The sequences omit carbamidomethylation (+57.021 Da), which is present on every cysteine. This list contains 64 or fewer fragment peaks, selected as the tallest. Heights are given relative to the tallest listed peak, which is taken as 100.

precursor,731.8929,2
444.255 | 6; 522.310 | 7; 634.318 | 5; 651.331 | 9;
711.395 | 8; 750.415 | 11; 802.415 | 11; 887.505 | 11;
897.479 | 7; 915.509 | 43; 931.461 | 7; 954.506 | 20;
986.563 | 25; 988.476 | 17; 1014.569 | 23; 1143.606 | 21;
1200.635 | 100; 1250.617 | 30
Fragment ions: 1250.617 y11, 802.415 b7, 915.509 b8, 1014.569 b9, 1143.606 b10, 1200.635 b11, 897.479 b8-H2O, 887.505 a8
Possible sequences:
1. VINDRFGIVEGLM [confident, 99%]
Precursor error: +4.3 ppm
Peptide ends: one end was not made by the enzyme

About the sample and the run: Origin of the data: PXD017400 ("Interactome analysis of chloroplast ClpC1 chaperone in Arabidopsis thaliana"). Source species: Arabidopsis thaliana. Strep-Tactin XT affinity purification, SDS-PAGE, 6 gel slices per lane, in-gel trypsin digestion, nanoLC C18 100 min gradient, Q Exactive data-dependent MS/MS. Experimental condition: material: rosette leaf, StrepTactin affinity eluate. The digest was prepared with trypsin. The mass spectrometer used for acquisition was Q Exactive.